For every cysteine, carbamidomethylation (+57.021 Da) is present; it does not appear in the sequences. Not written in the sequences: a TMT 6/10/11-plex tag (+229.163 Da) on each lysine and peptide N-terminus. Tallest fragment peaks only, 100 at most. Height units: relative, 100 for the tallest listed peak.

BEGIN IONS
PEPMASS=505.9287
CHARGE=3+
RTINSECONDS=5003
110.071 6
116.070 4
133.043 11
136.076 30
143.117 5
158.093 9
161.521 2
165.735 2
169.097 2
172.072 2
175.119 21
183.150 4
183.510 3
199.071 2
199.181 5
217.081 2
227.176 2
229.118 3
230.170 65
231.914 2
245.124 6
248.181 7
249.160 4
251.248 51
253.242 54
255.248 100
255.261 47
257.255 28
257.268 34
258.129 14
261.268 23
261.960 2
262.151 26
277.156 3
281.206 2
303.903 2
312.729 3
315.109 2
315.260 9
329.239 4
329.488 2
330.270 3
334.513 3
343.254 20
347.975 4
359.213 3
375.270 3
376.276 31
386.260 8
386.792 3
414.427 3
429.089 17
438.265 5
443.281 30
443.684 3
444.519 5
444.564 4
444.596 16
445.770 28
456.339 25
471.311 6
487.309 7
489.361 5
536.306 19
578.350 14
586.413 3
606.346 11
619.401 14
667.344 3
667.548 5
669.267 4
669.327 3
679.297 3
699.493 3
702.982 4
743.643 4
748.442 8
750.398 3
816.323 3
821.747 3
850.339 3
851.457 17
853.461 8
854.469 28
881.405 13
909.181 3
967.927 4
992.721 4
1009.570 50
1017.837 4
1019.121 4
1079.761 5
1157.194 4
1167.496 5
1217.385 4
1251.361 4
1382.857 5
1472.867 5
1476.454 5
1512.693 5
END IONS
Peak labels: 133.043 immonium C(cam), 136.076 immonium Y, 230.170 intact tag, 329.239 b1, 376.276 y1, 386.260 b2, 443.281 b3, 536.306 y2, 578.350 a4, 606.346 b4, 750.398 y4, 881.405 b6
Putative peptide: VGGYCDVCK, 90%
Chemical formula: C59[13C]8H108N14[15N]2O19S2
Calculated mass: 1514.7627 Da
Mass error: +1.0 ppm
Bond coverage: 8 of 8
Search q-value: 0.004
From protein: Prosaposin (A0A3Q2CDA2)
Residues: 418-426
Precursor neutral mass: 1514.764 Da

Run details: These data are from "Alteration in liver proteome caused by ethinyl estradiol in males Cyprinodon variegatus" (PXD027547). The sample was prepared from Cyprinodon variegatus. Recorded for this sample: run type: fraction series; material: liver; sex: male; TMT mix: 5 ethinyl estradiol 100 ng/L pools and 5 solvent control (DMSO) pools; time: 7 days exposure. Protein digestion was performed with trypsin. Instrument = LTQ Orbitrap Elite.